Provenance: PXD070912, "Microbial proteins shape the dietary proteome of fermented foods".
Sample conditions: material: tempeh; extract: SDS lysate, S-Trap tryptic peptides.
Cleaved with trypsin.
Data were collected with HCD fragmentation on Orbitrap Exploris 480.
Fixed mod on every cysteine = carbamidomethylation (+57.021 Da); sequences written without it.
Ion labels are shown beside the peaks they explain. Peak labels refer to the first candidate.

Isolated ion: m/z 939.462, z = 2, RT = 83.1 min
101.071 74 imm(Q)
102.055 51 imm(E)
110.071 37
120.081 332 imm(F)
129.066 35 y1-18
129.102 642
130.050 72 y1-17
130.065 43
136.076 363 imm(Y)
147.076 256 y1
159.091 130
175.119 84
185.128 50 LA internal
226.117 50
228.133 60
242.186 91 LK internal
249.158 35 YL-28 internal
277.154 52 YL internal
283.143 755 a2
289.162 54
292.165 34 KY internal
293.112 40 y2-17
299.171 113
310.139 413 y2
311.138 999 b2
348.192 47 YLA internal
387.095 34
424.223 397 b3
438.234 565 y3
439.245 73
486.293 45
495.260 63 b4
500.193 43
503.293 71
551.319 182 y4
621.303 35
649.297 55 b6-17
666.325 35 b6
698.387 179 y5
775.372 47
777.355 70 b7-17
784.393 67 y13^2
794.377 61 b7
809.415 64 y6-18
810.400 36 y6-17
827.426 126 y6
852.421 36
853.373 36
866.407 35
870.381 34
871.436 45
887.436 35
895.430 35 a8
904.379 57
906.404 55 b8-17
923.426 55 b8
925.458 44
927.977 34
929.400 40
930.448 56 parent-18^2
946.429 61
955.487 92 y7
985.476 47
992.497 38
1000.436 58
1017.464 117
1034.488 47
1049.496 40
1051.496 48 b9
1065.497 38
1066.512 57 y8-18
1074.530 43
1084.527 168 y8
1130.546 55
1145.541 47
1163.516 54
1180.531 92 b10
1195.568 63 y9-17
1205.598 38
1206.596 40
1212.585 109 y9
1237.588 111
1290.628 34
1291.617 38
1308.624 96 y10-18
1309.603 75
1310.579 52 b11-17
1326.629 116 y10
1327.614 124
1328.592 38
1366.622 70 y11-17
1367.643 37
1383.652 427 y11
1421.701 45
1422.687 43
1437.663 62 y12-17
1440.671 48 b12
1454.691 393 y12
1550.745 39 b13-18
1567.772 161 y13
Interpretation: FYLAGNQEQEFLKYQ
Confidence in the match: firm
Monoisotopic mass: 1876.8996 Da; Explained intensity: 71%; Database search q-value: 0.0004; Observed mass: 1876.909 Da; Peptide ends: one end was not made by the enzyme; Order not shown by the fragments: F1-Y2